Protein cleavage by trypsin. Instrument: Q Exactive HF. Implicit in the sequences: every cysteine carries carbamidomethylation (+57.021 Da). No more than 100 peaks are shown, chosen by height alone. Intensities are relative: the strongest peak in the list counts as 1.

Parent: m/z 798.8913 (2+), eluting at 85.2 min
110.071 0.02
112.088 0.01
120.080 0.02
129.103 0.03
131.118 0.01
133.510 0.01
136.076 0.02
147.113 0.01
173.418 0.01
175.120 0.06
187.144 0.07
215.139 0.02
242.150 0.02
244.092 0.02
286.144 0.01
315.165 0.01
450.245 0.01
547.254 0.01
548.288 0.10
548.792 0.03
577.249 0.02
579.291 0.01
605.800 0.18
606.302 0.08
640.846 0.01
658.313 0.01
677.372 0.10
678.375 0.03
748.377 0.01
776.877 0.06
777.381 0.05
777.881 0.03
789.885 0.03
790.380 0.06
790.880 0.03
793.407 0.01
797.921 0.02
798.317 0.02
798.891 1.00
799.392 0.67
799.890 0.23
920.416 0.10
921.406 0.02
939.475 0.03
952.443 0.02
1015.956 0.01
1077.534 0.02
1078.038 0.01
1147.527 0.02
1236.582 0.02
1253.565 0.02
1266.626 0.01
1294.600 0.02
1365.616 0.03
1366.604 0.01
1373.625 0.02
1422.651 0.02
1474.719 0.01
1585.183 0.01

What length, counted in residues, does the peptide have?
Number of residues: 13.

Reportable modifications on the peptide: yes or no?
No modification to report.

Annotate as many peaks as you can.
imm(R-NH3) at 112.09; imm(F) at 120.08; y1 at 175.12; a2 at 187.14; b2 at 215.14; y3 at 450.25; y4-NH3 at 547.25; y8^2 at 548.29; y8^2 isotope at 548.79; y9^2 at 605.80; y9^2 isotope at 606.30; b6 at 658.31; y5 at 677.37; y5 isotope at 678.38; y12^2 at 748.38; p-H2O^2 at 789.89; p-NH3^2 at 790.38; p-NH3^2 isotope at 790.88; p^2 at 798.89; p^2 isotope at 799.39; p^2 2nd isotope at 799.89; b8 at 920.42; y7 at 939.48; b10 at 1147.53; b11 at 1294.60; y11-NH3 at 1365.62; b12 at 1422.65

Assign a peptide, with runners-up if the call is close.
TIGDDRFDLNFQR (0.99)